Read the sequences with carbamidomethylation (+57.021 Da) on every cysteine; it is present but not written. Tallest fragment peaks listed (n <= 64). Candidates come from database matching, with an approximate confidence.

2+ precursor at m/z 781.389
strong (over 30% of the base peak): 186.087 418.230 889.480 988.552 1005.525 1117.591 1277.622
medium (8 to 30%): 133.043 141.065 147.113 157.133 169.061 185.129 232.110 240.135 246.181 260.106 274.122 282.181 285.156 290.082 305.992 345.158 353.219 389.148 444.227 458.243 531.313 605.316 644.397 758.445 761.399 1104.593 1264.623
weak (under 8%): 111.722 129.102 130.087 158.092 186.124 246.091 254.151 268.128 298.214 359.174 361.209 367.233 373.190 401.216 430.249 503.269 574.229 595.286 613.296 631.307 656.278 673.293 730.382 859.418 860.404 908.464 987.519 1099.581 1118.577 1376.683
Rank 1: ANVCEVMNLIGDVK (99%)
Elemental formula: C65H112N18O22S2
Calculated monoisotopic mass: 1560.7640 Da
Bond coverage: 12 of 13
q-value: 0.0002
Taxon: Clostridioides difficile
Neutral mass: 1560.763 Da
Order not fixed by the main ion series: A1-N2
Matched peaks:
147.113 y1
246.181 y2
361.209 y3
418.230 y4
531.313 y5
644.397 y6
758.445 y7
889.480 y8
988.552 y9
1117.591 y10
1277.622 y11
1376.683 y12
186.087 b2
285.156 b3
574.229 b5
673.293 b6
129.102 y1-H2O
130.087 y1-NH3
1099.581 y10-H2O
169.061 b2-NH3
268.128 b3-NH3
158.092 a2
232.110 int(VC-CO)
246.091 int(MN)
260.106 int(VC)
290.082 int(CE)
345.158 int(VMN)
359.174 int(MNL)
389.148 int(VCE)
133.043 imm(C(cam))
Probably co-isolated: IAICVPFGVTEVEK (2+, m/z 781.42): b2 185.129, b3 298.214, b4 458.243, y5 605.316, y7 761.399, y9 1005.525, y10 1104.593, y11 1264.623

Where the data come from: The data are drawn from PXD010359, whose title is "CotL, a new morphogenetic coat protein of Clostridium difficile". Source organism: Clostridioides difficile 630. Sample details: strain: 630; material: spores; extract: total spore proteins, urea 8 M. Protein cleavage by trypsin. Data were collected with HCD fragmentation on Q Exactive HF.